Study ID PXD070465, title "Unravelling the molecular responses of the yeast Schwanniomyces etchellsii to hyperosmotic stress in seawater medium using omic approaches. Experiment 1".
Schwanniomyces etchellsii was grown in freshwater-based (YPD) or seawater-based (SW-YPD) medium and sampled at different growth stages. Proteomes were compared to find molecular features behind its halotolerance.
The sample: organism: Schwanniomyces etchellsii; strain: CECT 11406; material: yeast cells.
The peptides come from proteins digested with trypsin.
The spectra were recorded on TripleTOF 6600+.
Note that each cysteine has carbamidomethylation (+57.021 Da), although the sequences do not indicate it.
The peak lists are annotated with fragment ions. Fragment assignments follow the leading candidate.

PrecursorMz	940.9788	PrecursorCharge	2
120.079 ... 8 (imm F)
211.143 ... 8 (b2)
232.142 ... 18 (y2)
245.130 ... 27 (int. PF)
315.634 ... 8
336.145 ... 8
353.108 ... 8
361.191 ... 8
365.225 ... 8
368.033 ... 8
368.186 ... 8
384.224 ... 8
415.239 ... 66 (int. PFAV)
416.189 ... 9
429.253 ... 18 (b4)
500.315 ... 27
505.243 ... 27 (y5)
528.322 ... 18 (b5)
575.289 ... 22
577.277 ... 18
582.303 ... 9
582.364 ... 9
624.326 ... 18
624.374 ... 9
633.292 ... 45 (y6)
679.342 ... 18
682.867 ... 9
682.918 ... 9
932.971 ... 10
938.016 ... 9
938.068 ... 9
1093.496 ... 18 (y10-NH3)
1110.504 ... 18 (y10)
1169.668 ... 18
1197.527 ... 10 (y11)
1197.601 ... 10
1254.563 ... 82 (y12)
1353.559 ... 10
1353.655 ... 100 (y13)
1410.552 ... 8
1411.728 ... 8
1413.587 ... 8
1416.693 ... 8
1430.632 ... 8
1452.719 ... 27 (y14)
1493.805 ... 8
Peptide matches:
  LPFAVVGSTNYVQSADGR (confident)
Mods: none
Calculated mass: 1879.9428 Da
Precursor error: +0.1 ppm
Intensity explained: 60%
Bond coverage: 9 of 17
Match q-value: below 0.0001
Stretches of unproven order: L1-P2, F3-A4, T9-V12, S14-D16, G17-R18